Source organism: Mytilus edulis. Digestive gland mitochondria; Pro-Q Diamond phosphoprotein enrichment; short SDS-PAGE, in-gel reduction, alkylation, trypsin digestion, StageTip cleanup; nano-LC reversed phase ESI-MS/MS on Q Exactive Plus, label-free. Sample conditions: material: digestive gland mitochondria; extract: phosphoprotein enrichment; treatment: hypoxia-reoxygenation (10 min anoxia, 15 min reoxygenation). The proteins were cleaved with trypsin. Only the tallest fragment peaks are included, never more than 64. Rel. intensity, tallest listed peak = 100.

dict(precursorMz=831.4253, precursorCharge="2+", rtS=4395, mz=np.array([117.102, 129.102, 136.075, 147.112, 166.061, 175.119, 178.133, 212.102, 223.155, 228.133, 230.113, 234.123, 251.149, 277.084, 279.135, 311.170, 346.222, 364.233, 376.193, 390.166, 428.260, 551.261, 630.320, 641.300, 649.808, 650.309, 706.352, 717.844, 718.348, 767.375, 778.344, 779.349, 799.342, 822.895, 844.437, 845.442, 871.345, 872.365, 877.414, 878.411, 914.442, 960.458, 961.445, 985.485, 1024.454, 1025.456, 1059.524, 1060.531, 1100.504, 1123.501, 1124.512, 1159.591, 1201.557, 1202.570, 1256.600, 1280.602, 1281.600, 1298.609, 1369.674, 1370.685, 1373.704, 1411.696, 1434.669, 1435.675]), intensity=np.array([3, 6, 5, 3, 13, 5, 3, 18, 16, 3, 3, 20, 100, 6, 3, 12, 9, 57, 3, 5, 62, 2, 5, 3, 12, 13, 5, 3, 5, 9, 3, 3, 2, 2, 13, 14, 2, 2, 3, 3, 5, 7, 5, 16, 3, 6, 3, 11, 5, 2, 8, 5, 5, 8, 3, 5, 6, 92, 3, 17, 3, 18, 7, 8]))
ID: LHLPTDAFHSDGPVR
Estimated confidence: 0.99
Monoisotopic mass: 1660.8322 Da; Intensity explained: 63%; Bonds covered: 10 of 14; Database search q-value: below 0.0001; Source protein: Uncharacterized protein (MEDL_53270, A0A8S3UF80); Protein positions: 406-420; Protein's organism: Mytilus edulis; Measured neutral mass: 1660.836 Da
Labelled peaks: 175.119 y1+; 223.155 a2+; 251.149 b2+; 346.222 b3-H2O+; 364.233 b3+; 428.260 y4+; 630.320 y6+; 641.300 y12-NH3++; 649.808 y12++; 650.309 y12++ iso1; 706.352 y13++; 767.375 y7+; 914.442 y8+; 985.485 y9+; 1100.504 y10+; 1201.557 y11+; 1280.602 y12-H2O+; 1281.600 y12-H2O+ iso1; 1298.609 y12+; 1411.696 y13+